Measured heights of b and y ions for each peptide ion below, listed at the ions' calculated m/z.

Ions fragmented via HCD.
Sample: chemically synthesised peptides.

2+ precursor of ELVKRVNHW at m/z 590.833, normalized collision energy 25
205.10[125] y1+
243.13[95] b2+
342.16[160] y2+
456.20[44] y3+
469.77[141] y7++
488.79[1000] b8++
526.31[145] y8++
711.37[65] y5+
725.47[65] b6+
839.46[207] y6+
938.53[130] y7+
976.57[119] b8+

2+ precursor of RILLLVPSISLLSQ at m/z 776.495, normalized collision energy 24
147.08[170] y1+
234.11[400] y2+
270.19[9] b2+
347.19[128] y3+
383.28[12] b3+
446.80[4] b8++
460.28[27] y4+
496.36[38] b4+
503.34[7] b9++
546.86[90] b10++
547.31[28] y5+
603.40[80] b11++
609.44[157] b5+
659.94[51] b12++
660.39[41] y6+
703.46[50] b13++
708.51[1000] b6+
747.42[14] y7+
805.57[11] b7+
844.48[640] y8+
892.60[54] b8+
943.55[87] y9+
1005.68[81] b9+
1056.63[9] y10+
1092.71[59] b10+
1169.71[9] y11+
1205.80[168] b11+
1282.80[7] y12+
1318.88[237] b12+
1405.91[71] b13+

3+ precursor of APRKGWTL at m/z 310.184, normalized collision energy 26
132.10[1000] y1+
169.10[47] b2+
233.15[120] y2+
325.20[144] b3+
348.70[223] b6++
399.22[397] b7++
429.25[479] y7++
453.29[95] b4+
510.31[100] b5+
696.39[187] b6+

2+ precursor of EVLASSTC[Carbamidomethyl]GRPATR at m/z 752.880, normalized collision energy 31
175.12[625] y1+
229.12[670] b2+
342.20[331] b3+
409.21[75] y7++
413.24[137] b4+
444.26[1000] y4+
459.73[71] y8++
500.27[53] b5+
503.25[88] y9++
546.76[103] y10++
582.28[133] y11++
638.82[345] y12++
657.38[59] y6+
688.35[735] b7+
688.36[735] y13++
1005.49[69] y9+
1061.50[390] b10+
1092.52[118] y10+
1330.64[240] b13+

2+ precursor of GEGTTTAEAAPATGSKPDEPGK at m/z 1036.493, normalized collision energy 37
147.11[131] y1+
187.07[279] b2+
204.13[169] y2+
244.09[145] b3+
301.19[935] y3+
345.14[109] b4+
430.23[160] y4+
642.31[1000] y6+
770.40[221] y7+
914.46[173] y9+
1015.51[134] y10+
1183.60[987] y12+
1254.63[196] y13+
1325.67[170] y14+
1454.71[124] y15+
1525.75[101] y16+